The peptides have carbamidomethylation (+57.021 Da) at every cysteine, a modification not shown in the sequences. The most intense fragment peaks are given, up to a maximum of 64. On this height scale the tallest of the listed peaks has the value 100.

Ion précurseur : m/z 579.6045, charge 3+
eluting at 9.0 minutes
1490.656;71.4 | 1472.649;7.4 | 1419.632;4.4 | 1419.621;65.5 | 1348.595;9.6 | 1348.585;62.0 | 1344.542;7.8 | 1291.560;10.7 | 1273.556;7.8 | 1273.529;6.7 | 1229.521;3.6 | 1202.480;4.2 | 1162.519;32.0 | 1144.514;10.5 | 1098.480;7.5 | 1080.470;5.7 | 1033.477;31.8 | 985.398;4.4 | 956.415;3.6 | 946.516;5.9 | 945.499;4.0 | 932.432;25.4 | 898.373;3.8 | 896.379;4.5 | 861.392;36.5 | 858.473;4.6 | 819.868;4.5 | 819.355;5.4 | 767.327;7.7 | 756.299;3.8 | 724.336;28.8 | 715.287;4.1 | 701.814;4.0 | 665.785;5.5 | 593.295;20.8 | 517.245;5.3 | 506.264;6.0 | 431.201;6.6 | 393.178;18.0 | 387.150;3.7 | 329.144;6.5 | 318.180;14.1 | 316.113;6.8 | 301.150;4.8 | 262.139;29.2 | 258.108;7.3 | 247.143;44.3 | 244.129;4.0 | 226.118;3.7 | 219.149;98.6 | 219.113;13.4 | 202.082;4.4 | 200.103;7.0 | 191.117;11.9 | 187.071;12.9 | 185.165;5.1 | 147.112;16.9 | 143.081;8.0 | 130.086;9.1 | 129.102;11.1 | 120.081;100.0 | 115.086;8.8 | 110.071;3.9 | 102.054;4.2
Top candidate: VFAAGEETAHMSLMDK
P(correct): 99%
Also possible: none in contention
Modifications: none; Error: +0.4 ppm; Share of listed intensity explained: 87%; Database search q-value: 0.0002; Measured neutral mass: 1735.792 Da; Order taken from the database: V1-F2
Ions assigned: Imm-F 120.08; a2 219.15; y14 1490.66; y13 1419.62; y12 1348.59; b2 247.14; y7 861.39; y10 1162.52; y9 1033.48; y2 262.14; y6 724.34; y8 932.43; y5 593.30; y3 393.18; y1 147.11; b3 318.18; FA internal 219.11; GE internal 187.07; FA-CO internal 191.12; y1-H2O 129.10; y11 1291.56; b11 1144.51; y1-NH3 130.09; AA-CO internal 115.09; AA internal 143.08; y11-H2O 1273.56; y14-H2O 1472.65; AGE internal 258.11; AAG internal 200.10; GEE internal 316.11; y7++ 431.20; AAGE internal 329.14; y4 506.26; y12-H2O++ 665.79; y9++ 517.25; Imm-E 102.05; y2-H2O 244.13; Imm-H 110.07; AGEE internal 387.15

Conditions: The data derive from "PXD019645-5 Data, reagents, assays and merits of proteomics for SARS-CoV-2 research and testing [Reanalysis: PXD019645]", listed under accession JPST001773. The peptides result from digestion with trypsin. Tandem mass spectra were obtained on Orbitrap Fusion Lumos.